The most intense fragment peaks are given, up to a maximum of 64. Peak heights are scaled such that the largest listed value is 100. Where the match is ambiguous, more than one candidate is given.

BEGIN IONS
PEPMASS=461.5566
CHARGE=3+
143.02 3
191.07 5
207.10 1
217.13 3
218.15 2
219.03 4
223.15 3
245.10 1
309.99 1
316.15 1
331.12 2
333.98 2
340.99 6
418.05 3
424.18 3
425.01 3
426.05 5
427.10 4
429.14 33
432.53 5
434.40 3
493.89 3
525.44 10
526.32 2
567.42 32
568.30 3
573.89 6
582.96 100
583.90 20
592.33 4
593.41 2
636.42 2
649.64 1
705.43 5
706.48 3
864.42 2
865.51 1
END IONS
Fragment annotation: 191.07 -> a2; 219.03 -> b2; 525.44 -> y10(2+); 573.89 -> y11-18(2+); 582.96 -> y11(2+); 636.42 -> y6; 864.42 -> y8; 865.51 -> y8 M+1
Top candidate: SMN[Deamidated]GKPMGGSFLR
Certainty: more likely than not, 75%

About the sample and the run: Taxon: Arabidopsis thaliana. Protein digestion was performed with trypsin. Mass spectrometer used: LTQ Orbitrap Velos. Expect fragment mass errors of up to 0.5 m/z.